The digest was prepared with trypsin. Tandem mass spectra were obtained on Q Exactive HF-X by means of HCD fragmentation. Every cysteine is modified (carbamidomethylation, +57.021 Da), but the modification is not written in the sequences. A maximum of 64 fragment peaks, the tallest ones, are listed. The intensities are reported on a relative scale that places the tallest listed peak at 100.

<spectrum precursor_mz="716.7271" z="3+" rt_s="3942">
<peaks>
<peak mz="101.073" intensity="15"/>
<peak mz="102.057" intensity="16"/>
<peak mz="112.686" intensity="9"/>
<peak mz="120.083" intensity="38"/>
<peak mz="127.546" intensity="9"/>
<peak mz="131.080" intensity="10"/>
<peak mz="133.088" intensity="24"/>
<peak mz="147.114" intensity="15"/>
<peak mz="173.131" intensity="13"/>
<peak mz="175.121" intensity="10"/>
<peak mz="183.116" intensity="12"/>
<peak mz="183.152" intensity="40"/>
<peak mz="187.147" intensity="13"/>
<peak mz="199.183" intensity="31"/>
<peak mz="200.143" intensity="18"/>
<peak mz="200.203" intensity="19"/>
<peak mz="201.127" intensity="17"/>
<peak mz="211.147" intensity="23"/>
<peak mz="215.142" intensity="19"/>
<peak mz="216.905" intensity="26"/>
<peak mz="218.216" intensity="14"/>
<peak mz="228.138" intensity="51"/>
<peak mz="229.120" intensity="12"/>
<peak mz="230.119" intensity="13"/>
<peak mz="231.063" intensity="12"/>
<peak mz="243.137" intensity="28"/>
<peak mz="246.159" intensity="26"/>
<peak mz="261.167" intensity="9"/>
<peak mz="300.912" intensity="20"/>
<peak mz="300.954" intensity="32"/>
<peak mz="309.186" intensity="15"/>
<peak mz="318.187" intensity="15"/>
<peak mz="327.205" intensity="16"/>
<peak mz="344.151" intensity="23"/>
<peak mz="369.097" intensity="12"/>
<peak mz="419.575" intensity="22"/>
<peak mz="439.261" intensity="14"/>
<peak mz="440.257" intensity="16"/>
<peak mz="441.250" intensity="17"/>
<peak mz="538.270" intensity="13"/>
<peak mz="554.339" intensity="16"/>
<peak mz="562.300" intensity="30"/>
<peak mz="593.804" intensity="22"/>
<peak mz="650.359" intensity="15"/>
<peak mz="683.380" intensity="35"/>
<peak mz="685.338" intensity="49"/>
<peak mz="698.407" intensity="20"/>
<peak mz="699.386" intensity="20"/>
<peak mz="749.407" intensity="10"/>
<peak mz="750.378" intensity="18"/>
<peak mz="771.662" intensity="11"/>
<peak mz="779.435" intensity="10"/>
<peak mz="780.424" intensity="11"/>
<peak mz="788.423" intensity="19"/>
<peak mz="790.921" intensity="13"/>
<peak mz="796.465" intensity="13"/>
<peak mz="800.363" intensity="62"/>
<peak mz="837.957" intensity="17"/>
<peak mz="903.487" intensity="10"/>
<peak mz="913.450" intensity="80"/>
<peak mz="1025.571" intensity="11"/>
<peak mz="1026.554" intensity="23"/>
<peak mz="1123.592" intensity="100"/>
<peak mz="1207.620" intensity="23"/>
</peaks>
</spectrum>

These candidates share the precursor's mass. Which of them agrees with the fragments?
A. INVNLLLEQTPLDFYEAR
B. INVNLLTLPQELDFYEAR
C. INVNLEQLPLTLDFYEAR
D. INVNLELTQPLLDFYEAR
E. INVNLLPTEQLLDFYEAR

Best fit: D

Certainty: 99%
Marked peaks: 101.073 Q immonium, 102.057 E immonium, 120.083 F immonium, 175.121 y1, 183.152 int(PL-CO), 187.147 int(LT-CO), 200.143 a2, 201.127 int(LD-CO), 211.147 int(PL), 215.142 int(LT), 228.138 b2, 229.120 int(LD), 243.137 int(LE), 246.159 y2, 327.205 b3, 439.261 int(PLLD), 440.257 int(LTQP), 441.250 b4, 538.270 y4, 554.339 b5, 562.300 y9 2+, 683.380 b6, 685.338 y5, 779.435 b7-NH3, 796.465 b7, 800.363 y6, 913.450 y7, 1025.571 b9, 1123.592 y9